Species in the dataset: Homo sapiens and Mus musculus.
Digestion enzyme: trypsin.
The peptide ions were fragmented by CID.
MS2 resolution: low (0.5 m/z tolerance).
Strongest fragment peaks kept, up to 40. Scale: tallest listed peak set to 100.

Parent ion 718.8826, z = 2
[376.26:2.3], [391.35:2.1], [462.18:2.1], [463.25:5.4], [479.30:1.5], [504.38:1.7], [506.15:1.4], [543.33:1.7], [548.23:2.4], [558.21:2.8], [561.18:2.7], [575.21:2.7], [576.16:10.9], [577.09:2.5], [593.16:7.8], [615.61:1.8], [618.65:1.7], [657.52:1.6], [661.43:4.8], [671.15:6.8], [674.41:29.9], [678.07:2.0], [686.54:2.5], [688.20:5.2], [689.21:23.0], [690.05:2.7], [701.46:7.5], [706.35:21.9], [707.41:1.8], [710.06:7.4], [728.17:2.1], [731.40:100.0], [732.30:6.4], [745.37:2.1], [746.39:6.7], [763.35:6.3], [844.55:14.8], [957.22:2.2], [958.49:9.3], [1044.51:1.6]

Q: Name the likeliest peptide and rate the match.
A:
1. LSDYNIGPNSK[+229.1629] (very high, 99%)

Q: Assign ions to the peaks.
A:
731.40,y5
674.41,y4
689.21,b6-17
706.35,b6
844.55,y6
576.16,b5-17
958.49,y7
593.16,b5
746.39,b7-17
732.30,y5 isotope
763.35,b7
463.25,y2
575.21,b5-18
690.05,b6-17 isotope
577.09,b5-17 isotope
376.26,y1
462.18,b4-17
745.37,b7-18
707.41,b6 isotope

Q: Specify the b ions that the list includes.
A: b5, b6 and b7.

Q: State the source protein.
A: Ubiquitin-like protein 4A (Ubl4a, P21126, Mus musculus), residues 56 to 66 (shared; other genes: 2).